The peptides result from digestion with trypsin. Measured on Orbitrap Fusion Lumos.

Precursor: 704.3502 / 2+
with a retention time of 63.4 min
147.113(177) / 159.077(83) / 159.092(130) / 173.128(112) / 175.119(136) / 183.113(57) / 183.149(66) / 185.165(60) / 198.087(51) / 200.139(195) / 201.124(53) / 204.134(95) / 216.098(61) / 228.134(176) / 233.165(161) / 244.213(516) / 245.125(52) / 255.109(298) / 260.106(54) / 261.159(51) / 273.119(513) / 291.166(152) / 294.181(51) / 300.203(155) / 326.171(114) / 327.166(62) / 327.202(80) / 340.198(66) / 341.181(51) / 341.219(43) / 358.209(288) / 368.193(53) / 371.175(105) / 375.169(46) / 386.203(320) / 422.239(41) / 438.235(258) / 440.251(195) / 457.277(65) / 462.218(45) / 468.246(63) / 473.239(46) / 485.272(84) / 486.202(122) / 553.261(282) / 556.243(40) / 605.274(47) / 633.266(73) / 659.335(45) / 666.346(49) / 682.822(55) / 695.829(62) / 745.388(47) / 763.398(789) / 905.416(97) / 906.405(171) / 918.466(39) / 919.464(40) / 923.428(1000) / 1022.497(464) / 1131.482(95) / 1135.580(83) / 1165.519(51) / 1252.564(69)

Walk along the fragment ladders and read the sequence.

A neutral mass of 1406.686 Da follows from the precursor at m/z 704.3502 with charge 2+.

Here is the y series, read from the C-terminus and starting from water plus a proton (19.018):
y1 147.113: +128.095 = K
y2 204.134: +57.021 = G
y3 291.166: +87.032 = S
y4 438.235: +147.069 = F
y5 553.261: +115.026 = D
y6 666.346: +113.085 = L/I
y7 763.398: +97.052 = P
y8 923.428: +160.030 = C(+57.02)
y9 1022.497: +99.069 = V
y10 1135.580: +113.083 = L/I
The whole peptide (MH+) lies 272.11 above the last y ion, matching a gap (residues unknown)

The b series goes from the N-terminus, and its starting value is a proton (1.007):
b2 159.077: +158.070 = possibly A + S, or G + T (order not shown)
b3 273.119: +114.042 = N
b4 386.203: +113.084 = L/I
b5 485.272: +99.069 = V

What the steps support is [158.070]NLVC[Carbamidomethyl]PLDFSGK; they leave the rest open. Mass does not tell L from I, so L stands for either.

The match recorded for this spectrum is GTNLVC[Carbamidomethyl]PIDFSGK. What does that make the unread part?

GT weighs 158.069, for the gap of 158.070.
Total: 1406.686 Da calculated, 1406.686 Da from the precursor.

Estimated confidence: confident
Peak identities:
m/z 923.43: y8
m/z 763.40: y7
m/z 273.12: b3
m/z 1022.50: y9
m/z 386.20: b4
m/z 255.11: b3-18
m/z 358.21: a4
m/z 553.26: y5
m/z 438.24: y4
m/z 200.14: internal NL-28
m/z 147.11: y1
m/z 228.13: internal NL
m/z 906.41: y8-17
m/z 291.17: y3
m/z 486.20: internal C[Carbamidomethyl]PID
m/z 326.17: internal PID
m/z 371.18: internal C[Carbamidomethyl]PI
m/z 905.42: y8-18
m/z 204.13: y2
m/z 485.27: b5
m/z 159.08: b2
m/z 1135.58: y10
m/z 327.20: internal NLV
m/z 457.28: a5
m/z 468.25: b5-17
m/z 216.10: internal TN
m/z 260.11: internal VC[Carbamidomethyl]
m/z 368.19: b4-18
m/z 245.13: a3
m/z 198.09: internal TN-18
m/z 666.35: y6
m/z 745.39: y7-18
m/z 473.24: internal PIDF
m/z 462.22: y8(2+)